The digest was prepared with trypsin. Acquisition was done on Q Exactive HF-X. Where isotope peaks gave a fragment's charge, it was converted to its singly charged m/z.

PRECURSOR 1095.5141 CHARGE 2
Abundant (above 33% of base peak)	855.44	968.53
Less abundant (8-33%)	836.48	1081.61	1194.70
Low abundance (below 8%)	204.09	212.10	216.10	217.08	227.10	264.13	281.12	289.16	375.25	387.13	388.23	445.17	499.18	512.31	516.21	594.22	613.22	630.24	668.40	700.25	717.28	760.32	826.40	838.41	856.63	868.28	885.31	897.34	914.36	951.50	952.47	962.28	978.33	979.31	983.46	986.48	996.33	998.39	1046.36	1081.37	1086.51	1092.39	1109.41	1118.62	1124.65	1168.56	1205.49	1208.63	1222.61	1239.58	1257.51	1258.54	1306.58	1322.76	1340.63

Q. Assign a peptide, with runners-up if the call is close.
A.
1) NTNDANSC(triox)QIIIPQNQVNR (0.90)

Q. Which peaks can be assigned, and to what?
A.
855.44: y7
968.53: y8
1081.61: y9
1194.70: y10
996.33: b9
1109.41: b10
1092.39: b10-NH3
979.31: b9-NH3
516.21: b5
838.41: y7-NH3
630.24: b6
717.28: b7
951.50: y8-NH3
868.28: b8
1205.49: b11-NH3
289.16: y2
445.17: b4
216.10: b2
978.33: b9-H2O
1322.76: y11
613.22: b6-NH3
700.25: b7-NH3
499.18: b5-NH3
388.23: y3
1086.51: precursor-H2O^2

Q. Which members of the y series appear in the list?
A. y2, y3, y7, y8, y9, y10 and y11.

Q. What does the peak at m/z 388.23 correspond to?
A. m/z 388.23 = y3; the last 3 residues (VNR), charge 1+.